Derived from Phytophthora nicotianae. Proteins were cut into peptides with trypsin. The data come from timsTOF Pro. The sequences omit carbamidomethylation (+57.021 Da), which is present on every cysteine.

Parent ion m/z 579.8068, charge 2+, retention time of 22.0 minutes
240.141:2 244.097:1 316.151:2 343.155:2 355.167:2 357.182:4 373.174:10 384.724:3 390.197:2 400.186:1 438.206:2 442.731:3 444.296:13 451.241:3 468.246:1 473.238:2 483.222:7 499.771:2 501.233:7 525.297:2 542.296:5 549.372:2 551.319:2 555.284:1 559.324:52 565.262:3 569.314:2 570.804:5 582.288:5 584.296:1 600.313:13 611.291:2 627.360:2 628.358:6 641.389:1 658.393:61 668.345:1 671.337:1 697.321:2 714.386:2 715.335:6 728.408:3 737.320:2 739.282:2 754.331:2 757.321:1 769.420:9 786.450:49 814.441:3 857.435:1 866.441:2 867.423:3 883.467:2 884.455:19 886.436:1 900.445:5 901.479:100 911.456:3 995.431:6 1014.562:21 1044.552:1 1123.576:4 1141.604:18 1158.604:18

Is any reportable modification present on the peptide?
The answer is no.

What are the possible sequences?
GSIDQVDGIVR
How sure: 99%

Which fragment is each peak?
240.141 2 ?
244.097 1 ?
316.151 2 int SID
343.155 2 ?
355.167 2 b4-H2O
357.182 4 int IDQ
373.174 10 b4
384.724 3 y7-H2O^2
390.197 2 ?
400.186 1 int QVDG
438.206 2 ?
442.731 3 y8-NH3^2
444.296 13 y4
451.241 3 y8^2
468.246 1 ?
473.238 2 a5
483.222 7 b5-H2O
499.771 2 ?
501.233 7 b5
525.297 2 ?
542.296 5 y5-NH3
549.372 2 ?
551.319 2 ?
555.284 1 ?
559.324 52 y5
565.262 3 ?
569.314 2 ?
570.804 5 precursor-H2O^2
582.288 5 b6-H2O
584.296 1 ?
600.313 13 ?
611.291 2 ?
627.360 2 ?
628.358 6 ?
641.389 1 ?
658.393 61 y6
668.345 1 ?
671.337 1 ?
697.321 2 b7-H2O
714.386 2 ?
715.335 6 b7
728.408 3 ?
737.320 2 ?
739.282 2 ?
754.331 2 ?
757.321 1 ?
769.420 9 y7-NH3
786.450 49 y7
814.441 3 ?
857.435 1 ?
866.441 2 ?
867.423 3 b9-H2O
883.467 2 y8-H2O
884.455 19 y8-NH3
886.436 1 ?
900.445 5 ?
901.479 100 y8
911.456 3 ?
995.431 6 ?
1014.562 21 y9
1044.552 1 ?
1123.576 4 ?
1141.604 18 ?
1158.604 18 ?

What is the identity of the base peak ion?
The ion at m/z 901.479 is y8, corresponding to the last 8 residues (DQVDGIVR), charge 1+.

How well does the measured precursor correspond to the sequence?
Using the theoretical m/z of 579.8093, one obtains an error of -4.3 ppm.

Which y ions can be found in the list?
y4, y5, y6, y7, y8 and y9.

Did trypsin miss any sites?
There are none.